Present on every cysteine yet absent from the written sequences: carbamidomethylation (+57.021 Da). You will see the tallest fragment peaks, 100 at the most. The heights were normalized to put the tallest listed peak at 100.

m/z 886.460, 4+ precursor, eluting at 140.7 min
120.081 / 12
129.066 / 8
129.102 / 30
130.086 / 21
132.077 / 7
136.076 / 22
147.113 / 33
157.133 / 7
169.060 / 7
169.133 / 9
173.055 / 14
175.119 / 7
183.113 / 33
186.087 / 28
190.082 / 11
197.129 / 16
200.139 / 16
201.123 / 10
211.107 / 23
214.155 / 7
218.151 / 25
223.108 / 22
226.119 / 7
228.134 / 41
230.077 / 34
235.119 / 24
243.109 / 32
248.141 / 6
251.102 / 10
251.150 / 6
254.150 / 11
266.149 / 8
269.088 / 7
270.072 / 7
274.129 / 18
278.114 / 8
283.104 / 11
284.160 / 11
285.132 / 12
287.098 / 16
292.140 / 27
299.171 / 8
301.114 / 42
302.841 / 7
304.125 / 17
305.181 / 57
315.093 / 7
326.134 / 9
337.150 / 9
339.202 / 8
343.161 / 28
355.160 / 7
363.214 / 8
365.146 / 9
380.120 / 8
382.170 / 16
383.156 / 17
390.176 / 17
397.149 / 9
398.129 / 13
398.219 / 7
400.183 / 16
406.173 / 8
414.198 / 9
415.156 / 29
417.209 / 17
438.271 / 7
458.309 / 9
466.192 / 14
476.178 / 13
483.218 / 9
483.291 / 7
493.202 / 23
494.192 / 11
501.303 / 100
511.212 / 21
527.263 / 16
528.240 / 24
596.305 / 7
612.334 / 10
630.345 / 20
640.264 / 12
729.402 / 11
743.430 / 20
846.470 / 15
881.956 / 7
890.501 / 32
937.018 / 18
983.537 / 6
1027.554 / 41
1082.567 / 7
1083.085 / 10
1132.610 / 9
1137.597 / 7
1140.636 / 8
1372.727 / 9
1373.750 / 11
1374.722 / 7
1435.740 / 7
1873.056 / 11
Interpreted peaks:
ion	m/z
immonium F	120.081
internal AG	129.066
y1-H2O	129.102
y1-NH3	130.086
immonium Y	136.076
y1	147.113
internal PV-CO	169.133
internal DG	173.055
internal GQ	186.087
internal PV	197.129
a2	200.139
y2-NH3	201.123
b2-NH3	211.107
y2	218.151
internal SY-CO	223.108
internal PAG	226.119
b2	228.134
internal ND	230.077
internal PH	235.119
internal NQ	243.109
internal SY	251.102
internal HI	251.150
internal VGP	254.150
internal PVS-H2O	266.149
internal YN	278.114
internal PVS	284.160
internal HF	285.132
internal NDG	287.098
internal GPH	292.140
internal GQI	299.171
internal DGQ	301.114
y3	305.181
b3-NH3	326.134
internal PAGL	339.202
b3	343.161
y7-H2O 2+	363.214
internal SYN	365.146
b4-H2O	382.170
b4-NH3	383.156
internal NQF	390.176
internal IHF	398.219
b4	400.183
internal YNQ	406.173
internal DGQI	414.198
internal NDGQ	415.156
internal PAGLV	438.271
y5-H2O	483.291
internal SYNQ	493.202
y5	501.303
b5-NH3	511.212
internal HFLE	527.263
b5	528.240
y6-H2O	612.334
y6	630.345
y7	743.430
parent-H2O 4+	881.956
y8	890.501
y18 2+	937.018
y9	1027.554
y10	1140.636
Sequences that fit:
- LNDGQISYNQFVGPHPAGLVGTHIHFLEPVSAK [90%]
Formula: C162H244N44O46
Calculated mass: 3541.8106 Da
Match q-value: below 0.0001
From protein: Na(+)-translocating NADH-quinone reductase subunit A (nqrA, B4EUT4)
Protein positions: 201-233
Order not fixed by the main ion series: L1-N2, I6-H15, P16-H23, P29-V30

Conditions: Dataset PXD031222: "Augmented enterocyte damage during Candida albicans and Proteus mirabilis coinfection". Species in the dataset: Candida albicans and Proteus mirabilis HI4320. Sample conditions: strain: HI4320; medium: KBM cell culture medium; treatment: none (unconditioned medium); time: 5 h. Digestion protease: trypsin. Instrument = Q Exactive HF.